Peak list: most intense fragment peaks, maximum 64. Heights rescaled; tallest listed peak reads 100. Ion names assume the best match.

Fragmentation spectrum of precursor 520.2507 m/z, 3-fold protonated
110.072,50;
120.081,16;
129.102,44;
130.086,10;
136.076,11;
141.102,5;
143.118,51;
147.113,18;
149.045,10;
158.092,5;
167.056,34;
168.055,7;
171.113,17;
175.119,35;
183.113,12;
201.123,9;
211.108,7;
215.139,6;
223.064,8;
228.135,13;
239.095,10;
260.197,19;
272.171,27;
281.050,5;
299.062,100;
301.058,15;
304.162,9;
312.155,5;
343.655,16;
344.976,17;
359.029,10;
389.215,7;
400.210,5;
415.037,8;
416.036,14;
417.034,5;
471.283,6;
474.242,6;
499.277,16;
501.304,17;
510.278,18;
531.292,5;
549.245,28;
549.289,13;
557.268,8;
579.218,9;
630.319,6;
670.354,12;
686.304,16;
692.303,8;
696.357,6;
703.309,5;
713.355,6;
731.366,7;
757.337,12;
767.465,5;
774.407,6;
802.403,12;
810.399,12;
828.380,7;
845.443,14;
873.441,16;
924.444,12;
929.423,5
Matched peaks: H immonium (110.072), y1-NH3 (158.092), y1 (175.119), y5^2 (343.655), y3 (389.215), b3 (400.210), a4 (471.283), b4 (499.277), y4 (549.245), b5 (630.319), y5 (686.304), b6-H2O (713.355), b6 (731.366), y6 (757.337), a7 (774.407), b7 (802.403), y7 (828.380), a8 (845.443), b8 (873.441), y8 (929.423)
Match: RGWVMTAAHC(+57.02)VDR
How sure: 0.99
PTMs: carbamidomethylation on C10
Formula: C65H103N23O18S2
Monoisotopic mass: 1557.7293 Da
Mass error: +0.6 ppm
Cleavages seen: 9 of 12
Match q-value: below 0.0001
Source protein: pancreatic elastase (ELA3, E6ZF37)
Location: 70-82
Residues whose order the peaks leave open: R1-W3, V11-D12

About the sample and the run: The sample comes from Dicentrarchus labrax. Sample conditions: material: liver; time: 85 days of feeding. Digestion: trypsin. Run on Q Exactive.